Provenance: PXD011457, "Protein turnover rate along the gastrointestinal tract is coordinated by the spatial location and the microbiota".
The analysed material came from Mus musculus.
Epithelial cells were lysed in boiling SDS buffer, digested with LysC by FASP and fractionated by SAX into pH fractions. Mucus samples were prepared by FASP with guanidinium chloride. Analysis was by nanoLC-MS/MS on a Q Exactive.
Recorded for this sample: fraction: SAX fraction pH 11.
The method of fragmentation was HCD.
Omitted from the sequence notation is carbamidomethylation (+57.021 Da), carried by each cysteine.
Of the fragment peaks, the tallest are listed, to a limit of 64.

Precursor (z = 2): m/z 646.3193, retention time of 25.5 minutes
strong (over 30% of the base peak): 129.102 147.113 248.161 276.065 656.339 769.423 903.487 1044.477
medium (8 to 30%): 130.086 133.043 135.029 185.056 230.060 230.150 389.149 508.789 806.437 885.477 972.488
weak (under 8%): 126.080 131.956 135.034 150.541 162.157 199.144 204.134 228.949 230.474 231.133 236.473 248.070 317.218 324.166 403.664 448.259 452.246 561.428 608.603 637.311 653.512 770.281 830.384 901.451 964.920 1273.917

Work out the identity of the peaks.
| m/z | ion |
|---|---|
| 129.102 | y_1-18 |
| 130.086 | y_1-17 |
| 133.043 | a_1 |
| 147.113 | y_1 |
| 230.150 | y_2-18 |
| 231.133 | y_2-17 |
| 248.070 | a_2 |
| 248.161 | y_2 |
| 276.065 | b_2 |
| 389.149 | b_3 |
| 452.246 | y_8(2+) |
| 508.789 | y_9(2+) |
| 637.311 | precursor-18(2+) |
| 656.339 | internal PSRTVD |
| 806.437 | y_7 |
| 830.384 | b_7 |
| 885.477 | y_8-18 |
| 903.487 | y_8 |
| 1044.477 | b_9 |

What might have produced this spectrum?
CDLPSRTVDTK
How sure: near certain

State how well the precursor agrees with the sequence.
Using the theoretical m/z of 646.3192, one obtains an error of +0.2 ppm.